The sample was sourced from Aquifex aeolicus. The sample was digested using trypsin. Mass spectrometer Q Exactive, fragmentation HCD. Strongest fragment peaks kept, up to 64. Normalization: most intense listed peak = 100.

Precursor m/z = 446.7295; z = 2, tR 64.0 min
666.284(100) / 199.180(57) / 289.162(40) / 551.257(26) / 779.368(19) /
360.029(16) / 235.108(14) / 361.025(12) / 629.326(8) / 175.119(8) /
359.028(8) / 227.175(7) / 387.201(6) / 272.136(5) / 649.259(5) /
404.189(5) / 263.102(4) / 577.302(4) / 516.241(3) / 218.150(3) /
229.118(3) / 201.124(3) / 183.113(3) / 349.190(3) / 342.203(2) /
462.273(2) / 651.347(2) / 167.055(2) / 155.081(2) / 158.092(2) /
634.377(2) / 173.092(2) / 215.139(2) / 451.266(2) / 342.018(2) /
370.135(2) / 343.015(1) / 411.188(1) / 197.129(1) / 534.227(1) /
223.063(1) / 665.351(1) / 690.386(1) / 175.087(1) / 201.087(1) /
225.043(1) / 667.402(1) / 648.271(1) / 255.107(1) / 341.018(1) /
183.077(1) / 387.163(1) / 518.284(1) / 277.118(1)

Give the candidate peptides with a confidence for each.
1) LIDFDNR, near certain, 99%

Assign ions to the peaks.
y1-NH3 at 158.092; y1 at 175.119; a2 at 199.180; int. ID-CO at 201.124; b2 at 227.175; int. ID at 229.118; int. DF-CO at 235.108; int. DF at 263.102; y2-NH3 at 272.136; y2 at 289.162; b3 at 342.203; y3-NH3 at 387.163; y3 at 404.189; y4-NH3 at 534.227; y4 at 551.257; y5-H2O at 648.271; y5-NH3 at 649.259; y5 at 666.284; y6 at 779.368

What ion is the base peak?
Peak m/z 666.284 -> y5: the last 5 residues (DFDNR), charge 1+.

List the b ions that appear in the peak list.
b2 and b3.

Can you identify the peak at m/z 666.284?
You are looking at y5 at m/z 666.284, which corresponds to the last 5 residues (DFDNR), charge 1+.